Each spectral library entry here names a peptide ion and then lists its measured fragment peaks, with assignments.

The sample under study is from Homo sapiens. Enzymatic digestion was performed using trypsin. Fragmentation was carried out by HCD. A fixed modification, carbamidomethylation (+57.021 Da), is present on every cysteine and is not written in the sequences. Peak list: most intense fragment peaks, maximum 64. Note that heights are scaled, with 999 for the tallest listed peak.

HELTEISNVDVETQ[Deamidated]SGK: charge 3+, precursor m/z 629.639
141.102 81
143.118 176
155.081 85
171.091 251
171.113 58
181.096 60
186.123 152 y2-H2O
187.107 218 y2-NH3
202.081 163 int SN
204.135 57 y2
215.102 178 int VD
215.138 79 int LT
216.098 79
242.150 212
267.108 266 b2
269.154 197
291.166 246 y3
299.170 173
362.182 76 b6(2+)
380.192 66 b3
396.222 82
397.208 178
460.286 368
463.225 99 b4-H2O
481.241 90 b4
512.257 71 b9(2+)
521.254 372 y5
537.300 89
565.296 179
579.932 73
580.260 163
592.271 89 b5-H2O
610.280 818 b5
617.299 56
650.299 484 y6
656.329 60
663.806 60
664.356 67
705.359 160 b6-H2O
723.367 442 b6
724.360 64
731.365 59 y7-H2O
732.243 66
748.379 66
749.371 391 y7
792.387 265 b7-H2O
810.400 248 b7
820.855 63
826.407 94
826.908 248
827.420 278
834.898 74
863.406 203
864.395 999 y8
906.438 151 b8-H2O
907.418 83 b8-NH3
924.440 351 b8
925.429 165
926.444 62
963.461 210 y9
1077.507 55 y10
1138.525 96 b10
1470.793 62
1471.201 55
Confidence: very strong